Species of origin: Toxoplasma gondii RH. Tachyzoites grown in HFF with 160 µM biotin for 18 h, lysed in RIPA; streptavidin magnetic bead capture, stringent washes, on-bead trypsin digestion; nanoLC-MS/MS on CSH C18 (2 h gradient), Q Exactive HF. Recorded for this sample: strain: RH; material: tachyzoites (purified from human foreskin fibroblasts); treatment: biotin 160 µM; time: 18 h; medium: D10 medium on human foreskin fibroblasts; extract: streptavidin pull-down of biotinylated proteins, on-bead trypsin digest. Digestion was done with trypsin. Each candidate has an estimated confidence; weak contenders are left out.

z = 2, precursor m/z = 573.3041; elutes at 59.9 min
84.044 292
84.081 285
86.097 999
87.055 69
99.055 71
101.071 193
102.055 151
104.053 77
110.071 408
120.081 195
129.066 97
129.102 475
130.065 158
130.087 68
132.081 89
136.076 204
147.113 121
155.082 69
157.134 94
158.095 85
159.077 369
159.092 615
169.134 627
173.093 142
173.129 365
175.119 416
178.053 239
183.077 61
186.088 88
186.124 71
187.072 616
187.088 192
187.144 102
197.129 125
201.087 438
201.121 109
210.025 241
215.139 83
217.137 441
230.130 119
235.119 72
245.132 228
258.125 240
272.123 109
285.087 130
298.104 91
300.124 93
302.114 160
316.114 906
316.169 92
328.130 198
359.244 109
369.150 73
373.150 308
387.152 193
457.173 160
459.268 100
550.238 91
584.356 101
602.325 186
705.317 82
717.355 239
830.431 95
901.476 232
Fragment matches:
y1+ +R 175.119
y3+ +AL 359.244
y5+ +QD 602.325
y6+ +D 717.355
y7+ +I 830.431
y8+ +A 901.476
b2+ +LM 245.132
b3+ +A 316.169
y1-NH3+ 158.095
a2+ 217.137
imm Q-NH3 84.044
imm L/I 86.097
imm Q 101.071
imm M 104.053
Rank 1: LMAIDQDALR
Chance of being right: 99%
Competing matches: -
PTMs: none
Elemental formula: C48H84N14O16S
Theoretical neutral mass: 1144.5910 Da
Protein match: DNA sliding clamp PCNA (BN1205_004340, B9PPR0)
Residues: 118-127
Precursor neutral mass: 1144.594 Da
Stretches of unproven order: L1-M2, Q6-D7, A8-L9